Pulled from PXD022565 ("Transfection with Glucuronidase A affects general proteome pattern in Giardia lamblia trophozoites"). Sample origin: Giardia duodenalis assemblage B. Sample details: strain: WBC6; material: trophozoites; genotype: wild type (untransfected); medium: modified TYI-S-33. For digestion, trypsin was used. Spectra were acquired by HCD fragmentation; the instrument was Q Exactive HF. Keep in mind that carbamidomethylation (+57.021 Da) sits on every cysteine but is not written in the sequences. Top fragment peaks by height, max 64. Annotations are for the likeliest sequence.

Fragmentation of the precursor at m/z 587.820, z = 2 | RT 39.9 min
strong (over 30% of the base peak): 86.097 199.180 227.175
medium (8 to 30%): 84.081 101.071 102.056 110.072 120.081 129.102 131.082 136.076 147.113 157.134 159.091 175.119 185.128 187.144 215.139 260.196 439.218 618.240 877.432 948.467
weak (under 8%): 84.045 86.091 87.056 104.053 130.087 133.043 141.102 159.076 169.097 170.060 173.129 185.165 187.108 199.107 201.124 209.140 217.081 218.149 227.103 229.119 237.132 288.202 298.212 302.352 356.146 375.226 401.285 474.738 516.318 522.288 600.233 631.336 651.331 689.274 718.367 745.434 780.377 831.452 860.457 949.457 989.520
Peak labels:
  147.11 y1
  260.20 y2
  375.23 y3
  522.29 y4
  651.33 y5
  780.38 y6
  877.43 y7
  439.22 y7++
  948.47 y8
  474.74 y8++
  227.18 b2
  298.21 b3
  129.10 y1-H2O
  130.09 y1-NH3
  199.18 a2
  141.10 internal-AP-CO
  157.13 internal-LA-CO
  169.10 internal-AP
  185.13 internal-LA
  199.11 internal-PE-CO
  201.12 internal-DI-CO
  227.10 internal-PE
  229.12 internal-DI
  356.15 internal-PEE
  618.24 internal-PEEFD
  84.05 imm. E-H2O
  84.08 imm. K-NH3
  86.10 imm. L/I
  102.06 imm. E
  120.08 imm. F
Interpretation: LLAPEEFDIK (confidence 0.99)
Calculated monoisotopic mass: 1173.6281 Da; Backbone bonds with an ion: 8 of 9; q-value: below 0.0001; From protein: Protein 21.1 (QR46_0905, A0A132NZG9); Species: Giardia duodenalis